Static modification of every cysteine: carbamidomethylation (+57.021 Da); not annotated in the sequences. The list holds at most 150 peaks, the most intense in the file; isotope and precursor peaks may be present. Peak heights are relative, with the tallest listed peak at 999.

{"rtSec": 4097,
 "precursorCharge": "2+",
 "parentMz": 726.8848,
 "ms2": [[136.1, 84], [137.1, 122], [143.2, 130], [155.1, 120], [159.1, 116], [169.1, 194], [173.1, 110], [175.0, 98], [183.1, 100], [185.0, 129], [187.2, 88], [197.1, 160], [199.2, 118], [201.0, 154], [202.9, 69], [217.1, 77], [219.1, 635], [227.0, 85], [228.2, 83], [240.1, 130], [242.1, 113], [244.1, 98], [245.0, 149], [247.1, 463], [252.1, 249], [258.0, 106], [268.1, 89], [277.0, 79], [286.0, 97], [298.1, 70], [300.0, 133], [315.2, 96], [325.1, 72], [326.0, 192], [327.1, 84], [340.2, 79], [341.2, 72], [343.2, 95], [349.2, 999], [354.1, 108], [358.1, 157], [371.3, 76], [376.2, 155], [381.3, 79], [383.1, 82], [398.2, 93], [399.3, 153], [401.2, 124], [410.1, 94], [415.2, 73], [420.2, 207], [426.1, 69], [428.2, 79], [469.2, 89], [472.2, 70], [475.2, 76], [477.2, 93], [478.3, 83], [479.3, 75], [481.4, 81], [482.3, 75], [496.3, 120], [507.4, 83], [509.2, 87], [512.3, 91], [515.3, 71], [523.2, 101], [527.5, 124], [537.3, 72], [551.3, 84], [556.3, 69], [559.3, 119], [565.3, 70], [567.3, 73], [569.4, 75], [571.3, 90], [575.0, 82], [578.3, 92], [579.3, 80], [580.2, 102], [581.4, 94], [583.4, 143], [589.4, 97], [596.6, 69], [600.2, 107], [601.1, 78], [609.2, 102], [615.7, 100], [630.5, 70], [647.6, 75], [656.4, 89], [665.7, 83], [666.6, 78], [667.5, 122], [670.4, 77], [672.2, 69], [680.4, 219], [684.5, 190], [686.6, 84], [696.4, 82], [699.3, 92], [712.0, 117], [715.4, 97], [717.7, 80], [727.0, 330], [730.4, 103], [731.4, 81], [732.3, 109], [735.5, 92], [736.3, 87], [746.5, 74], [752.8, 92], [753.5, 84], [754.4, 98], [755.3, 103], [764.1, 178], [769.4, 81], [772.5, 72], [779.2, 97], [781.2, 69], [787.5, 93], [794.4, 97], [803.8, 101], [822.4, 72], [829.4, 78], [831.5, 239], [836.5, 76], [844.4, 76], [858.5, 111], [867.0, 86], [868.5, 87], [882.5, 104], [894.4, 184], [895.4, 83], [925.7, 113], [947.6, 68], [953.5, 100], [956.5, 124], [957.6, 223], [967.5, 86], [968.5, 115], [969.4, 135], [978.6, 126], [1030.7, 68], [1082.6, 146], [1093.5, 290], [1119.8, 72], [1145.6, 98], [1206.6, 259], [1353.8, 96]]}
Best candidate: VFLDFFTYAPPK(+8.01)
Posterior probability: 99%
Modified residues: a heavy SILAC label on K12
Formula: C68[13C]6H101N11[15N]2O17
Intensity explained: 24%
Bonds covered: 10 of 11
Measured neutral mass: 1451.755 Da
Peaks accounted for:
155.1 → y1
252.1 → y2
349.2 → y3
420.2 → y4
583.4 → y5
684.5 → y6
831.5 → y7
978.6 → y8
1093.5 → y9
1206.6 → y10
247.1 → b2
475.2 → b4
769.4 → b6
137.1 → y1-18
565.3 → y5-18
219.1 → a2
136.1 → imm Y

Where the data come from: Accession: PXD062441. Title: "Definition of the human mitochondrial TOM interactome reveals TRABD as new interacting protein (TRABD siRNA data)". The sample derives from Homo sapiens. Protease for the digest: trypsin. Mass spectrometer Orbitrap Ascend, fragmentation HCD. MS2 resolution: low (0.5 m/z tolerance).